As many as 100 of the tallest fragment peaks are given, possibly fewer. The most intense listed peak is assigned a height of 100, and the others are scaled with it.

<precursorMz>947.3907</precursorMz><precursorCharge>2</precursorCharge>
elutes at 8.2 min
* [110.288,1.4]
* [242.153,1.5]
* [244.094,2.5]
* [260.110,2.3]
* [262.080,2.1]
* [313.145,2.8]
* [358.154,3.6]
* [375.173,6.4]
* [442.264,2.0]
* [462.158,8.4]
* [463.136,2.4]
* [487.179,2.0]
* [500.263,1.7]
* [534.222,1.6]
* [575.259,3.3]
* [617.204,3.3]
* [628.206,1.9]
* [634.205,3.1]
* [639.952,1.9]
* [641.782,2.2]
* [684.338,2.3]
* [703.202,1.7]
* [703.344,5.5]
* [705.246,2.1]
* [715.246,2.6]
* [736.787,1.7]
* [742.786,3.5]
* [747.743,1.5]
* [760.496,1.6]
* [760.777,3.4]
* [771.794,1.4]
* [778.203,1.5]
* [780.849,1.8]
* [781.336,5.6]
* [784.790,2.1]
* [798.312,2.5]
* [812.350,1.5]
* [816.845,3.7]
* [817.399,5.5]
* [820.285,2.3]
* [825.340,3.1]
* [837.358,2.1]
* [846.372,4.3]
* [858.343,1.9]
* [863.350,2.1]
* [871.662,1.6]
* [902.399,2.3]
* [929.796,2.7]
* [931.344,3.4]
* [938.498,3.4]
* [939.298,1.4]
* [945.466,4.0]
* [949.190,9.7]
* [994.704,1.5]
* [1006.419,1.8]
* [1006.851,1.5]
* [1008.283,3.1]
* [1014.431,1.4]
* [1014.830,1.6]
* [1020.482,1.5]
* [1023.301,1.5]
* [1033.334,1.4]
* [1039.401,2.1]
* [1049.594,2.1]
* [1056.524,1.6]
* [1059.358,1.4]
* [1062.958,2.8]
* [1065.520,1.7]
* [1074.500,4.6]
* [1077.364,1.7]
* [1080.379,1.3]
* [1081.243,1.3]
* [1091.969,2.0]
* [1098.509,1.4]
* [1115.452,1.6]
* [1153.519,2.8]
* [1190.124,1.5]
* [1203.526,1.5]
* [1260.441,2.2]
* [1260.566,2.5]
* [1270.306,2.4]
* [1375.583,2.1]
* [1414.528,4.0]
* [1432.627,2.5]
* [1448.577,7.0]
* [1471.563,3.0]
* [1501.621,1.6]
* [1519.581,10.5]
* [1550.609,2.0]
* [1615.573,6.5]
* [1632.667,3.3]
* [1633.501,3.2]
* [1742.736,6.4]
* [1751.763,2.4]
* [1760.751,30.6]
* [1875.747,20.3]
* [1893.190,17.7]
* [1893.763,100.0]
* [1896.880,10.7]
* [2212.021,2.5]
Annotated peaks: 575.259 = y5 | 703.344 = y6 +K | 817.399 = y7 +N | 945.466 = y8 +Q | 1074.500 = y9 +E | 1203.526 = y10 +E | 1260.566 = y11 +G | 1375.583 = y12 +D | 1432.627 = y13 +G | 780.849 = y14++ +Q | 846.372 = y15++ +M | 462.158 = b4 | 634.205 = b6 +GD | 820.285 = b8 +GE | 1077.364 = b10 +EQ | 1448.577 = b13 +NKE | 1519.581 = b14 +A | 1632.667 = b15 +L | 816.845 = b15++ | 1760.751 = b16 +Q | 244.094 = y2-H2O | 358.154 = y3-NH3 | 837.358 = y15-H2O++ | 1059.358 = b10-H2O | 1742.736 = b16-H2O | 1893.763 = precursor | 442.264 = int(KEAL)
Putative IDs: {"SDMQGDGEEQNKEALQD": 0.99}
Modifications: none
Precursor mass error: -1.4 ppm
Share of listed intensity explained: 51%
Observed mass: 1892.767 Da

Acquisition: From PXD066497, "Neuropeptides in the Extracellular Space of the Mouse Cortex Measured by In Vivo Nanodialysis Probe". Taxonomy: Mus musculus. Neuropeptides in the extracellular space of mouse primary somatosensory cortex were sampled in vivo with a membrane-free silicon nanodialysis probe and analysed by LC-MS (DDA-PASEF discovery, PRM-PASEF targeted). Somatosensory cortex tissue extracts were analysed by DDA to build a spectral library and to compare peptides with local mRNA expression. These peptides were analyzed without prior protease digestion. These spectra were measured on timsTOF Pro.